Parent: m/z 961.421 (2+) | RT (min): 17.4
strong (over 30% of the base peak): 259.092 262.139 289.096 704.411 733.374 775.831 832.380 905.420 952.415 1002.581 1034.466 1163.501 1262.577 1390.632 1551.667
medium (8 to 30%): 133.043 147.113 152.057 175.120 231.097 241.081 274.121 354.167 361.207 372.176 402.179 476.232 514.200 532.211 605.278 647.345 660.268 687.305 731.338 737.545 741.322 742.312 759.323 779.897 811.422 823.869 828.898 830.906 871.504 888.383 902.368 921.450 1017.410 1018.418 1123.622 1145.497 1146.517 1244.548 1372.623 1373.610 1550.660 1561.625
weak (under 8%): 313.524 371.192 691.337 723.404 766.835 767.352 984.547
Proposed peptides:
1) EELC(+57.02)QVEEGDKEDVDK | 99%
Modifications: carbamidomethylation on C4
Elemental formula: C77H124N20O35S
Calculated monoisotopic mass: 1920.8259 Da
Bonds covered: 13 of 15
Precursor neutral mass: 1920.827 Da
Fragment annotation:
m/z 147.11: y1
m/z 262.14: y2
m/z 361.21: y3
m/z 476.23: y4
m/z 605.28: y5
m/z 733.37: y6
m/z 905.42: y8
m/z 1034.47: y9
m/z 1163.50: y10
m/z 1262.58: y11
m/z 1390.63: y12
m/z 1550.66: y13
m/z 775.83: y13 2+
m/z 832.38: y14 2+
m/z 259.09: b2
m/z 372.18: b3
m/z 532.21: b4
m/z 660.27: b5
m/z 759.32: b6
m/z 888.38: b7
m/z 1017.41: b8
m/z 1561.63: b13
m/z 1145.50: y10-H2O
m/z 1244.55: y11-H2O
m/z 1372.62: y12-H2O
m/z 1373.61: y12-NH3
m/z 687.31: y12-NH3 2+
m/z 766.84: y13-H2O 2+
m/z 823.87: y14-NH3 2+
m/z 241.08: b2-H2O
m/z 354.17: b3-H2O
m/z 514.20: b4-H2O
m/z 741.32: b6-H2O
m/z 742.31: b6-NH3
m/z 231.10: a2
m/z 731.34: a6
m/z 952.42: prec-H2O 2+
m/z 274.12: int. LC(+57.02)
m/z 289.10: int. C(+57.02)Q
m/z 402.18: int. LC(+57.02)Q
m/z 133.04: Imm-C(cam)
m/z 1018.42: b8 M+1
m/z 1551.67: y13 M+1

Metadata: Derived from Homo sapiens. Conditions of this sample: run type: fraction series; strain: Hep3B; material: cells; health: hepatocellular carcinoma; method: Q Exactive, data-dependent LC-MS/MS; fraction: fraction 2. Fragmentation: HCD.